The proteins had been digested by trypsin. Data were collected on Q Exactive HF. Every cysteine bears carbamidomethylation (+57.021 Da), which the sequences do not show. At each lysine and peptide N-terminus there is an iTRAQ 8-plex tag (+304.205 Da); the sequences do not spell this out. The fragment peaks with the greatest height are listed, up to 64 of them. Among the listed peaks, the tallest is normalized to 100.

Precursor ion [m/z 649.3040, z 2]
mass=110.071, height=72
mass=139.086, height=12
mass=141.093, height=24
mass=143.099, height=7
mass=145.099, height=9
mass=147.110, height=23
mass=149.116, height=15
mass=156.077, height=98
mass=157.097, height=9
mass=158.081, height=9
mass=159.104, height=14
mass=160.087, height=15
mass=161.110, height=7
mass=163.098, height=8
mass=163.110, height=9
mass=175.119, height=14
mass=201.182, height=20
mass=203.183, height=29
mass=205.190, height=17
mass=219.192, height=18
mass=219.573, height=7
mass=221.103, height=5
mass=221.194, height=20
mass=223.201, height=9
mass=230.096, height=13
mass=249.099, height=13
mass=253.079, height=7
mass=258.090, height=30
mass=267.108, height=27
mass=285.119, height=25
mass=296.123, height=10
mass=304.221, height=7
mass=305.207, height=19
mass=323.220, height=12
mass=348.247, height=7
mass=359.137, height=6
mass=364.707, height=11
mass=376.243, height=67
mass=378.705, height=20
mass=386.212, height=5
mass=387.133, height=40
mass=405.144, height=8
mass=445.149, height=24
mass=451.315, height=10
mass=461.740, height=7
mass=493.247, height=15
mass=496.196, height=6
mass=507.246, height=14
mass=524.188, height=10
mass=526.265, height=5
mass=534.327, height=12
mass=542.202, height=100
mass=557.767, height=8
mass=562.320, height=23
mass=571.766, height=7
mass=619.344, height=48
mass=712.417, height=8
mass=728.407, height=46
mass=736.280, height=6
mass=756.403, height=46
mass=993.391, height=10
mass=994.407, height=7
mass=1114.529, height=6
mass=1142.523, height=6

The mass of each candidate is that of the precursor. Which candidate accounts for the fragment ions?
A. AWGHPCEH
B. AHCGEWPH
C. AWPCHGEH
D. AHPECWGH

Choose A, AWGHPCEH.

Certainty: 99%
Assigned peaks: y1+ 156.077; y2+ 285.119; y3+ 445.149; y4+ 542.202; y6+ 736.280; b1+ 376.243; b2+ 562.320; b3+ 619.344; b4+ 756.403; b4++ 378.705; b6++ 507.246; b7+ 1142.523; b7++ 571.766; y2-H2O+ 267.108; y4-H2O+ 524.188; a1+ 348.247; a2+ 534.327; a4+ 728.407; a7+ 1114.529; PC-CO internal 230.096; PC internal 258.090; PCE internal 387.133; immonium H 110.071